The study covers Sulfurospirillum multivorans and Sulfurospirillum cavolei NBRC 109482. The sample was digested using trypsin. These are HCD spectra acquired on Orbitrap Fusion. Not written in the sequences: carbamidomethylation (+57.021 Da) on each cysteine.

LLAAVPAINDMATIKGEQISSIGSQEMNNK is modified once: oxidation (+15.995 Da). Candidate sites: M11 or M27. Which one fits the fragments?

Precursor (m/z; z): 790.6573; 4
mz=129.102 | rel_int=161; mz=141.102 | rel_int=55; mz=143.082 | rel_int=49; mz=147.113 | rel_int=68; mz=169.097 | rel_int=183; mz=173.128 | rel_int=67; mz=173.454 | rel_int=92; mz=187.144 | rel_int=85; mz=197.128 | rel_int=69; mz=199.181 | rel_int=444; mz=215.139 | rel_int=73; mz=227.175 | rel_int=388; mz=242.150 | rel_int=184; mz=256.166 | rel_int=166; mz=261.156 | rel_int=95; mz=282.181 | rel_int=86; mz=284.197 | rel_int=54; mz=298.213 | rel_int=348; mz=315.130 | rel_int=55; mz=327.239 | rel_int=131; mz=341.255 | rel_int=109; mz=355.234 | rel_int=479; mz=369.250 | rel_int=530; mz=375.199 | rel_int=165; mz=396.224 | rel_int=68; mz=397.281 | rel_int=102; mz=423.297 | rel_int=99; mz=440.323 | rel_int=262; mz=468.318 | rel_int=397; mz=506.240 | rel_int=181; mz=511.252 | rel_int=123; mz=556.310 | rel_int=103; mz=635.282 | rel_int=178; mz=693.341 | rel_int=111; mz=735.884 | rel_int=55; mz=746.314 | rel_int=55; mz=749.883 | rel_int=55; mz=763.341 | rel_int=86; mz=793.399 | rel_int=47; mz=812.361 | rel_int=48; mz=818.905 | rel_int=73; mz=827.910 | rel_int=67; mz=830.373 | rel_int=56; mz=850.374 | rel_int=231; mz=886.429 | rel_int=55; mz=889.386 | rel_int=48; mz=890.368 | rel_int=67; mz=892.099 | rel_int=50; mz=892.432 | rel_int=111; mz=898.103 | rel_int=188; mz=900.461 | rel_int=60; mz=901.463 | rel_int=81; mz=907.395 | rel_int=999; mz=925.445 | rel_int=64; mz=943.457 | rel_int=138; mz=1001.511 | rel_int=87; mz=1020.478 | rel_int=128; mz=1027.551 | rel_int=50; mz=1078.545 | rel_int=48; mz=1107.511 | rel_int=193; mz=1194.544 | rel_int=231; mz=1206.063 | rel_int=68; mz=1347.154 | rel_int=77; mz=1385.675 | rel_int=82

When tested against y7 at 850.374, y8 at 907.395 and y11 at 1194.544, the placement at M11 holds and the placement at M27 does not. The modification is on M11: LLAAVPAINDM(ox)ATIKGEQISSIGSQEMNNK.

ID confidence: 0.99
Fragment annotation: 907.395: y8; 369.250: b4; 355.234: LAAV internal; 199.181: a2; 468.318: b5; 227.175: b2; 298.213: b3; 440.323: a5; 850.374: y7; 1194.544: y11; 1107.511: y10; 898.103: y25³⁺; 242.150: QI internal; 169.097: PA internal; 506.240: y4; 635.282: y5; 256.166: LAA internal; 375.199: y3; 129.102: y1-H2O; 1020.478: y9; 511.252: PAIND internal; 341.255: a4; 261.156: y2; 763.341: y6; 282.181: PAI internal; 187.144: TI-CO internal; 215.139: TI internal; 197.128: VP internal; 147.113: y1; 396.224: PAIN internal; 1206.063: y22²⁺; 890.368: y8-NH3; 746.314: y6-NH3; 315.130: GEQ internal; 141.102: PA-CO internal; 143.082: AA internal; 889.386: y8-H2O